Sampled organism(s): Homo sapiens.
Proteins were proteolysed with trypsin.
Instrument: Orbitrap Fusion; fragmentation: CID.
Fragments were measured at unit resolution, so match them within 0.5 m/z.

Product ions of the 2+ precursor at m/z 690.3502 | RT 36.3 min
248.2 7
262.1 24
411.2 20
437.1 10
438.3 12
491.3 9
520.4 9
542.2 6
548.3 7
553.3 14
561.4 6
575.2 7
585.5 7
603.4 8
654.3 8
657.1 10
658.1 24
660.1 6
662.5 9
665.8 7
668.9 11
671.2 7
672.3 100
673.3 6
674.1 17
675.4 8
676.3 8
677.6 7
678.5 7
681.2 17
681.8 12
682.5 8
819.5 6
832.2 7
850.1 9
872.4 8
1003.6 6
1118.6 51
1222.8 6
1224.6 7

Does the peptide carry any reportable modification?
Yes, record a TMT 6/10/11-plex tag on the N-terminus and acetylation on K7.

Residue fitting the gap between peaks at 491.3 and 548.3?
Observed difference: 57.0. Matching residue: glycine (G). Residue mass: 57.0.

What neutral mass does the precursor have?
The expression (m/z − 1.00728) × 2 evaluates to 1378.686 Da.

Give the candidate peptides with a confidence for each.
[TMT6plex]-GGFGPGK[Acetyl]MDSR, probability 99%

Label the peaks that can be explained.
1118.6 is b(9), 262.1 is y(2), 681.2 is parent-H2O²⁺, 491.3 is b(3), 520.4 is a(4), 603.4 is b(10)²⁺, 832.2 is y(7), 548.3 is b(4), 1003.6 is b(8)

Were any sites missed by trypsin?
No site was missed.